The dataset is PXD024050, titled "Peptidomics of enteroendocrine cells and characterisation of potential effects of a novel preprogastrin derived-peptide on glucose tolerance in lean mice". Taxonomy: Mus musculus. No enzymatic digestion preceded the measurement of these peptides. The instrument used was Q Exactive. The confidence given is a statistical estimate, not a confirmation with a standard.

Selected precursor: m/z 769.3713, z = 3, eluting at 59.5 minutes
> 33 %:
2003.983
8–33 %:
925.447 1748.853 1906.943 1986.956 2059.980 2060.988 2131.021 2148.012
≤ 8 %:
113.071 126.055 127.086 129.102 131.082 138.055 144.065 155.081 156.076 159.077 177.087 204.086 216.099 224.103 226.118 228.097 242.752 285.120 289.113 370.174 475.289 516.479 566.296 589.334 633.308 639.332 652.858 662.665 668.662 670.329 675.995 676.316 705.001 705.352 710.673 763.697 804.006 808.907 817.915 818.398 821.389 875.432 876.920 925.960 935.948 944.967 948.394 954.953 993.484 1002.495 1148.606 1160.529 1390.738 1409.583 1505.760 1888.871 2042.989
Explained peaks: y2 at 177.087, y5 at 475.289, y6 at 589.334, y10 at 1148.606, y11^2+ at 639.332, y12 at 1390.738, y13 at 1505.760, y14^2+ at 817.915, y15 at 1748.853, y16^2+ at 925.447, y17 at 1906.943, y18 at 2003.983, y18^2+ at 1002.495, y19 at 2060.988, y20 at 2148.012, b2 at 159.077, y3-18 at 216.099, y10-17^2+ at 566.296, y14-18^2+ at 808.907, y17-18^2+ at 944.967, y18-17 at 1986.956, y18-18^2+ at 993.484, y19-18 at 2042.989, y20-17 at 2131.021, b3-18 at 228.097, b4-18 at 285.120, a2 at 131.082, precursor-17^3+ at 763.697, internal GP-28 at 127.086, internal GP at 155.081, internal PGTN at 370.174
Sequences that fit:
1. ASSGPGTNEDLEQRQFNKLGSA, high
Chemical formula: C95H152N30O37
Precursor mass error: -0.6 ppm
Share of listed intensity explained: 77%
From protein: Gastrin (Gast, P48757)
Location: 32-53
Order not shown by the fragments: A1-S2, Q13-F16, K18-G20, S21-A22